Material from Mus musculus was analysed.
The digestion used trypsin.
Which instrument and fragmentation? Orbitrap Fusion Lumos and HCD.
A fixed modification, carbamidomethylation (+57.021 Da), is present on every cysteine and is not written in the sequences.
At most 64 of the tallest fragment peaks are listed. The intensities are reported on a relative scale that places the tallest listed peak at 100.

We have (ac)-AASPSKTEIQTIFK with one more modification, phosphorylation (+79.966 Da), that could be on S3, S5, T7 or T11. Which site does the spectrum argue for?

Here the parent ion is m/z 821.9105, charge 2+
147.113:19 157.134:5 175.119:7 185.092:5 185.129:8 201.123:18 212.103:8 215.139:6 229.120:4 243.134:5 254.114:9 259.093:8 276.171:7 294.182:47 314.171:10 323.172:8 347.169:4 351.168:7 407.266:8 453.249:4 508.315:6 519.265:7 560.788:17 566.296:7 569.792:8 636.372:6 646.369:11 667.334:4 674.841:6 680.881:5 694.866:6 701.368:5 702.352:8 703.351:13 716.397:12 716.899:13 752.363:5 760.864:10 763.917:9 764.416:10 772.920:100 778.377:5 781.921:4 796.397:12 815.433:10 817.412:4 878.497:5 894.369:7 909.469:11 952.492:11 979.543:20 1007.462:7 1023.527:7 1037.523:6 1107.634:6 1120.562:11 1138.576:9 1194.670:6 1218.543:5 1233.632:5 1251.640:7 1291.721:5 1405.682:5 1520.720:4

The modification is assigned to S3: (ac)-AAS(ph)PSKTEIQTIFK. What is seen for y11++ at 646.369, y10 at 1194.670 and y11 at 1291.721 fits S3 and does not fit S5. The fragment evidence, y11++ at 646.369, y8 at 979.543 and y9 at 1107.634, agrees with S3 but not with T7. Localization to S3 is in line with y11++ at 646.369, y8 at 979.543 and b9 at 1007.462; localization to T11 is not.

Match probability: 99%
Annotation: 147.113 -> y1, 185.092 -> b2, 215.139 -> TI internal, 243.134 -> EI internal, 254.114 -> b3-H3PO4, 276.171 -> y2-H2O, 294.182 -> y2, 351.168 -> b4-H3PO4, 407.266 -> y3, 508.315 -> y4, 519.265 -> b10-H3PO4++, 566.296 -> b6-H3PO4, 569.792 -> b11-H3PO4++, 636.372 -> y5, 646.369 -> y11++, 667.334 -> b7-H3PO4, 680.881 -> y12-H3PO4++, 716.397 -> y13-H3PO4++, 716.899 -> y13-H3PO4++ isotope, 772.920 -> precursor-H3PO4++, 796.397 -> b8-H3PO4, 878.497 -> y7, 894.369 -> b8, 909.469 -> b9-H3PO4, 979.543 -> y8, 1007.462 -> b9, 1037.523 -> b10-H3PO4, 1107.634 -> y9, 1138.576 -> b11-H3PO4, 1194.670 -> y10, 1218.543 -> b11-H2O, 1251.640 -> b12-H3PO4, 1291.721 -> y11